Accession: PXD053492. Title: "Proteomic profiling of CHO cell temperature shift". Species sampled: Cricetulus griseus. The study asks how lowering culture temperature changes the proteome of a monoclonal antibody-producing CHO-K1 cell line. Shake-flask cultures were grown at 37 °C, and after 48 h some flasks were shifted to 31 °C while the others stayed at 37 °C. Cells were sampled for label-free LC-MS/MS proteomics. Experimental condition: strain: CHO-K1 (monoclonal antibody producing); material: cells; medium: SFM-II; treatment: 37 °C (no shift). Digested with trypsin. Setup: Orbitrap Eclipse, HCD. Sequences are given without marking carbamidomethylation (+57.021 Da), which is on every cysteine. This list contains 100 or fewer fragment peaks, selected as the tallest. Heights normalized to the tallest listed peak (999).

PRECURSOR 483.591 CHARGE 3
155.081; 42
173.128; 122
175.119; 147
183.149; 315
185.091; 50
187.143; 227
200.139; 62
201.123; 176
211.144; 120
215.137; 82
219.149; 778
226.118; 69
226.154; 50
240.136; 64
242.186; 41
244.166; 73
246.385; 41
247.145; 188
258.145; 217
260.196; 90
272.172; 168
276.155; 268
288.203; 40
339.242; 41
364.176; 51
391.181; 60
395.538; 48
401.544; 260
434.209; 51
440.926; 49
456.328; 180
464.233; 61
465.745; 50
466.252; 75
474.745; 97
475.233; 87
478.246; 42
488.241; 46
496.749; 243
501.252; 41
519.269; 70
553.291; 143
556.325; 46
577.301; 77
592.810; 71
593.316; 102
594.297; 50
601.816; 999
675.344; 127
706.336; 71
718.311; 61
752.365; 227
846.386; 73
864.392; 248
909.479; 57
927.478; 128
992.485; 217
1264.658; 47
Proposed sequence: VFPLKSEEKDEK [near certain]
Modified residues: none | Theoretical neutral mass: 1447.7559 Da | Bonds covered: 8 of 11 | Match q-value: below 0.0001 | Stretches of unproven order: S6-E8, E11-K12
Fragment annotation:
276.155	y2
391.181	y3
519.269	y4
864.392	y7
992.485	y8
496.749	y8(2+)
553.291	y9(2+)
601.816	y10(2+)
401.544	y10(3+)
675.344	y11(2+)
247.145	b2
465.745	b8(2+)
258.145	y2-H2O
846.386	y7-H2O
488.241	y8-NH3(2+)
592.810	y10-H2O(2+)
219.149	a2
183.149	internal-PL-CO
211.144	internal-PL
242.186	internal-LK
593.316	y10-H2O(2+) iso1